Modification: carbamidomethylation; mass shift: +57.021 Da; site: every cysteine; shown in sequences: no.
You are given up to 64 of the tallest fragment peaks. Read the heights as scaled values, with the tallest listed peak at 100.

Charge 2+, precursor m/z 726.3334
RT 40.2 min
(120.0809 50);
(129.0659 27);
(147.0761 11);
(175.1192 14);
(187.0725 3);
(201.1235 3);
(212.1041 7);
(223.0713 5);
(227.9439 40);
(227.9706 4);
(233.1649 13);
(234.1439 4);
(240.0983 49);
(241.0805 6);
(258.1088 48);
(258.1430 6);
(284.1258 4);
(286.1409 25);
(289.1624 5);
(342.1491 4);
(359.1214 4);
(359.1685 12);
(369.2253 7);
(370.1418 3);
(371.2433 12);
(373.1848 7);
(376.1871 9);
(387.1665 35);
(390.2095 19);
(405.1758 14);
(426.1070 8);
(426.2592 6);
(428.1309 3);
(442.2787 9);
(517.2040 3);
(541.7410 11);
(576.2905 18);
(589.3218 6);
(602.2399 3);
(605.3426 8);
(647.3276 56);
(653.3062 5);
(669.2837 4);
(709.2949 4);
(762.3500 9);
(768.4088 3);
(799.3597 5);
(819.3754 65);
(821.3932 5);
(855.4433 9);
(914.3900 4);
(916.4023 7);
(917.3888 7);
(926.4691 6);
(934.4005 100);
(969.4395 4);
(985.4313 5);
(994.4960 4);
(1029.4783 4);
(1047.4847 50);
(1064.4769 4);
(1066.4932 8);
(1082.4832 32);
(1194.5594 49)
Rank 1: EQFLDGDAWTNR (very strong, 99%)
Mods: none | Chemical formula: C63H90N18O22 | Calculated mass: 1450.6477 Da | Precursor error: +3.1 ppm | Matched intensity: 66% | Bonds covered: 10 of 11 | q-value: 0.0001 | Protein match: Calreticulin (Calr, P14211) | Protein's organism: Mus musculus | Measured neutral mass: 1450.652 Da
Fragment ions: 120.08: imm(F) | 175.12: y1 | 187.07: internal DA | 240.10: b2-18 | 241.08: b2-17 | 258.11: b2 | 286.14: internal LDG | 289.16: y2 | 359.12: internal DGDA | 373.18: y3-17 | 376.19: internal FLD | 387.17: b3-18 | 390.21: y3 | 405.18: b3 | 576.29: y4 | 647.33: y5 | 762.35: y6 | 819.38: y7 | 934.40: y8 | 1029.48: y9-18 | 1047.48: y9 | 1194.56: y10

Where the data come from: The study's record names Mus musculus and Heterocephalus glaber. Protease used: trypsin. Setup: Orbitrap Exploris 480, HCD.